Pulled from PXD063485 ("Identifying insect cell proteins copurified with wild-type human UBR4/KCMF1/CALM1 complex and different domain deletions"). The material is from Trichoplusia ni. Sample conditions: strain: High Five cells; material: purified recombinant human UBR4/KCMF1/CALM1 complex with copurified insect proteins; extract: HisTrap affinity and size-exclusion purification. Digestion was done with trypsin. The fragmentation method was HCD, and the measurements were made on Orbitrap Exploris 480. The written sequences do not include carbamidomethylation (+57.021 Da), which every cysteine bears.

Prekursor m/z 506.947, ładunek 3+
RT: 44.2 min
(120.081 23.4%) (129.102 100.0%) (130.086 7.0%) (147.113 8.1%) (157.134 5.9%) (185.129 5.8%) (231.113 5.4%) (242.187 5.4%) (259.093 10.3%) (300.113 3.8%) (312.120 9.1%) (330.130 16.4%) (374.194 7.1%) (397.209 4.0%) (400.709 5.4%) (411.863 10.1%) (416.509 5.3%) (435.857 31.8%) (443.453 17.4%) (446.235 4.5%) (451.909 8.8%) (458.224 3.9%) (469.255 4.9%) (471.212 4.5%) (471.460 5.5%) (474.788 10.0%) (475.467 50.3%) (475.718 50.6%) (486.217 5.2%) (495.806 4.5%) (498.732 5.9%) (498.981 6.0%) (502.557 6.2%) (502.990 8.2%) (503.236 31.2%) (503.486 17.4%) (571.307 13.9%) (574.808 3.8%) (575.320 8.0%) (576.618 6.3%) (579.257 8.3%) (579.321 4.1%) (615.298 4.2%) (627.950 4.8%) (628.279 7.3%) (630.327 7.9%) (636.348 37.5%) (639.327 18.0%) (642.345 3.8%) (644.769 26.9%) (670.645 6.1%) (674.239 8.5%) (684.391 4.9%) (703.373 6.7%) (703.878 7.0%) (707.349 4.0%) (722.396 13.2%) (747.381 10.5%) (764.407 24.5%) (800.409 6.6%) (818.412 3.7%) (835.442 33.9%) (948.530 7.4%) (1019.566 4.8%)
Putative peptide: LKEEAIAQGFREK, firm
Chemical formula: C67H111N19O21
Explained intensity: 46%
Cleavages seen: 10 of 12
Neutral mass: 1517.819 Da
Peak identities:
120.08	immonium F
129.10	y1-H2O
130.09	y1-NH3
147.11	y1
242.19	b2
312.12	internal EEA-H2O
330.13	internal EEA
374.19	y6-NH3++
458.22	internal KEEA
469.26	y12+++
571.31	b5
574.81	y10++
579.32	y4
630.33	y11-H2O++
636.35	y5
639.33	y11++
684.39	b6
703.37	y12++
703.88	y12++ M+1
747.38	y6-NH3
764.41	y6
818.41	y7-NH3
835.44	y7
948.53	y8
1019.57	y9